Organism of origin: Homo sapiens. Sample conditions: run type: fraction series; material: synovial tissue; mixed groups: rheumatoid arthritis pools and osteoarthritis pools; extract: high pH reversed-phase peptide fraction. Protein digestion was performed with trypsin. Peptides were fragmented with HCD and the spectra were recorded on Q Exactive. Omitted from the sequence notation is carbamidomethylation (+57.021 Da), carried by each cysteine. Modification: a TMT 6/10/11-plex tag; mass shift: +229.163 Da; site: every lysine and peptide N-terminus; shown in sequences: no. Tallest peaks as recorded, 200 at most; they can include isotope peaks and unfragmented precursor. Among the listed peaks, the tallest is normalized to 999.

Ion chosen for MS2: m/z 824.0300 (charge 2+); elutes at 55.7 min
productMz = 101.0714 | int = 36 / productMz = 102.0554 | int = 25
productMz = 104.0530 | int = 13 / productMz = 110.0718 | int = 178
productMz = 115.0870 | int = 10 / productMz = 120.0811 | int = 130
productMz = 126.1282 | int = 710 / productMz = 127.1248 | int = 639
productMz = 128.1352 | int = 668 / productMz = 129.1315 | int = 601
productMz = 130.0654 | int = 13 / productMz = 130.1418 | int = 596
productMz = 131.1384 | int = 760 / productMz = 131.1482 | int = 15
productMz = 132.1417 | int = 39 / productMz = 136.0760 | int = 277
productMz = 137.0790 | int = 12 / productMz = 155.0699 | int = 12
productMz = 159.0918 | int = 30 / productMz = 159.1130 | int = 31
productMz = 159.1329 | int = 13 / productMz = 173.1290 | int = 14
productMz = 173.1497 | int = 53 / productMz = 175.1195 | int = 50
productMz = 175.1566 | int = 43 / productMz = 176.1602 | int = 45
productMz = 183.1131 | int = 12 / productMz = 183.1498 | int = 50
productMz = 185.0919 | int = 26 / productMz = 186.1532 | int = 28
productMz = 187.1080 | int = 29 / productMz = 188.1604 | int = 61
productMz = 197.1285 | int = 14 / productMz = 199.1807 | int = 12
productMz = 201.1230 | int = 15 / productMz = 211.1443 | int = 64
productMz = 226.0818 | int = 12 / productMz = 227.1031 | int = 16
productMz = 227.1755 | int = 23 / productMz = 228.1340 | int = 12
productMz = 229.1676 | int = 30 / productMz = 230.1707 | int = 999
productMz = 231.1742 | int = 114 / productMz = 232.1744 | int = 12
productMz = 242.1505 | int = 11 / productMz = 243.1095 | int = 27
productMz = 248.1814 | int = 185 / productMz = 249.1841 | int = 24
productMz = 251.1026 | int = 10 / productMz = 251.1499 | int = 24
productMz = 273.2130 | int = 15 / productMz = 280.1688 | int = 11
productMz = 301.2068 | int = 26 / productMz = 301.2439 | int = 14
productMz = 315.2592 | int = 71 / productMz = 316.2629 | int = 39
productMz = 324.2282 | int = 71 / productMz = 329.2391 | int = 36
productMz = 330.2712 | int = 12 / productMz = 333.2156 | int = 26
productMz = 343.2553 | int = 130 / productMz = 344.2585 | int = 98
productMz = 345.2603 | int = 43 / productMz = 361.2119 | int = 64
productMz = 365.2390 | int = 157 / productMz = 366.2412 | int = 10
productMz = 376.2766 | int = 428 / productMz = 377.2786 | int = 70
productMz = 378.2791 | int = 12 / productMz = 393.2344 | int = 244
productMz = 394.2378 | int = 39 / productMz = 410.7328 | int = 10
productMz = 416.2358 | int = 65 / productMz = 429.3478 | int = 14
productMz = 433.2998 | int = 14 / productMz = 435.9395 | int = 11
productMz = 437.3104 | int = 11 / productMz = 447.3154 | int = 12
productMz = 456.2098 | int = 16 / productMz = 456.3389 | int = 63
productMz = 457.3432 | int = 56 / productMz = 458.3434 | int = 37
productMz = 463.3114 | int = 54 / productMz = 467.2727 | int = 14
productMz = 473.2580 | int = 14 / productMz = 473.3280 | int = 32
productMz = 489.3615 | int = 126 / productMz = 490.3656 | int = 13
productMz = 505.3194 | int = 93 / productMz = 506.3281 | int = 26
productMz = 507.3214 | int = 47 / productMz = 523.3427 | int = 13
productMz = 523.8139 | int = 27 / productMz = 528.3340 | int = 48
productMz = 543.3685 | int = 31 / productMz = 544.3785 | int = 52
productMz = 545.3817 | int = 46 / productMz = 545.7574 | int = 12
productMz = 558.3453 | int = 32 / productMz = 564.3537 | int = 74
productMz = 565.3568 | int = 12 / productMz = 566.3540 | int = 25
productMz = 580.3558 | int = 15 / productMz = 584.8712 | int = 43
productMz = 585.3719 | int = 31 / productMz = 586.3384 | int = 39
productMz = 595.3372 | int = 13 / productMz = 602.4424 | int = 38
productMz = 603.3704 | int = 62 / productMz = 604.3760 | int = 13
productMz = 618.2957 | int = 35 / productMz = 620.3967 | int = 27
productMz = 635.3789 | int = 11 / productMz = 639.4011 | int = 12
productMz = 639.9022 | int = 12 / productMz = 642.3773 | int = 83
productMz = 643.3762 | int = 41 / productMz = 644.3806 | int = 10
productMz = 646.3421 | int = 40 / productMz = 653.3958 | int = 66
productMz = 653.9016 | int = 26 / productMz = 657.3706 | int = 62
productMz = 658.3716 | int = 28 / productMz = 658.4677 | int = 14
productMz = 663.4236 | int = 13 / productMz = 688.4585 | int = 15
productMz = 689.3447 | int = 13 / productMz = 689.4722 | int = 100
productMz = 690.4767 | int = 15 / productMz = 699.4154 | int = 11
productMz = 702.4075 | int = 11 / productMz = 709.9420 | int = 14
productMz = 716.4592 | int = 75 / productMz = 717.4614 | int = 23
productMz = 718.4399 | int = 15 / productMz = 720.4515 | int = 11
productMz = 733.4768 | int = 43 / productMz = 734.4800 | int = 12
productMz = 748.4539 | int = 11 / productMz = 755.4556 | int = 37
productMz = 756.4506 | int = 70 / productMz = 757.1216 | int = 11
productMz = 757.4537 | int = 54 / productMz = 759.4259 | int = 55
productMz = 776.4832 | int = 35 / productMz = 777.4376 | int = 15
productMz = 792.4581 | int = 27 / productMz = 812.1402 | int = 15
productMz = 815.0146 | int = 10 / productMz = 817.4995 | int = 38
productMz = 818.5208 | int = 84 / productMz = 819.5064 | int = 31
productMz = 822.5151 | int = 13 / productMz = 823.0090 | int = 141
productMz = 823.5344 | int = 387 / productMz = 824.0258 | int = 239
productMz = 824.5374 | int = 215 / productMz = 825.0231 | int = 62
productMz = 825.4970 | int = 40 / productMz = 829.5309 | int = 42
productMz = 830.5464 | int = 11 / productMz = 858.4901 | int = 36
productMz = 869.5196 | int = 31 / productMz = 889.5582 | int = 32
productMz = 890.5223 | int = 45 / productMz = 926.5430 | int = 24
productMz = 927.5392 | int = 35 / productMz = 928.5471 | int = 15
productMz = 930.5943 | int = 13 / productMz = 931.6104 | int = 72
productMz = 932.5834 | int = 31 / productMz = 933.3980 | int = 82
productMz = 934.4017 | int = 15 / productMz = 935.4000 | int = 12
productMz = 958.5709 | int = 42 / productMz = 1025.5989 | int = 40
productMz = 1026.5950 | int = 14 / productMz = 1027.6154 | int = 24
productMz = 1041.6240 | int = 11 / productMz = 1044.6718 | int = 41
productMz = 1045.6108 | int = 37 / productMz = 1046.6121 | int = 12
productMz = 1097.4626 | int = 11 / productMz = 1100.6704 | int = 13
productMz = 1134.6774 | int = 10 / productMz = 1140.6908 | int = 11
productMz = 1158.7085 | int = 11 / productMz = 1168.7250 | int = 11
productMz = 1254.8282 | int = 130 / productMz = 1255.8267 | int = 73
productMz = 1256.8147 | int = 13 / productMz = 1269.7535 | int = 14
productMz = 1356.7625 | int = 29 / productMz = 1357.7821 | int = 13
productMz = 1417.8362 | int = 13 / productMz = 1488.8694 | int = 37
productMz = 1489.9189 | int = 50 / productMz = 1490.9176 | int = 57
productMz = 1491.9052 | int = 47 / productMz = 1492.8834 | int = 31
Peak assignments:
- 376.2766: y1 +K
- 489.3615: y2 +I
- 602.4424: y3 +I
- 689.4722: y4 +S
- 818.5208: y5 +E
- 931.6104: y6 +L
- 1044.6718: y7 +L
- 1254.8282: y9 +PL
- 393.2344: b1 +Y
- 603.3704: b3 +PL
- 716.4592: b4 +L
- 829.5309: b5 +L
- 958.5709: b6 +E
- 1045.6108: b7 +S
- 1158.7085: b8 +I
- 1027.6154: b7-H2O
- 1140.6908: b8-H2O
- 365.2390: a1
- 688.4585: a4
- 815.0146: precursor-H2O++
- 824.0258: precursor++
- 324.2282: internal PLL
- 437.3104: internal PLLL
- 566.3540: internal PLLLE
- 102.0554: E immonium
- 136.0760: Y immonium
- 230.1707: cleaved tag
- 126.1282: reporter ion
- 127.1248: reporter ion
- 128.1352: reporter ion
- 129.1315: reporter ion
- 130.1418: reporter ion
- 131.1384: reporter ion
- 131.1482: reporter ion
- 132.1417: reporter ion M+1
- 137.0790: Y immonium M+1
- 231.1742: cleaved tag M+1
- 366.2412: a1 M+1
- 377.2786: y1 M+1
- 378.2791: y1 M+2
- 394.2378: b1 M+1
- 490.3656: y2 M+1
- 604.3760: b3 M+1
- 690.4767: y4 M+1
- 717.4614: b4 M+1
- 1046.6121: b7 M+1
- 1255.8267: y9 M+1
Proposed peptide: YPLLLESIIK - 99%
Monoisotopic mass: 1646.0424 Da; Backbone bonds with an ion: 8 of 9; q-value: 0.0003; From protein: Rho guanine nucleotide exchange factor 11 (ARHGEF11, O15085); Protein positions: 885-894; Species: Homo sapiens; Observed mass: 1646.045 Da; Residues whose order the peaks leave open: P2-L3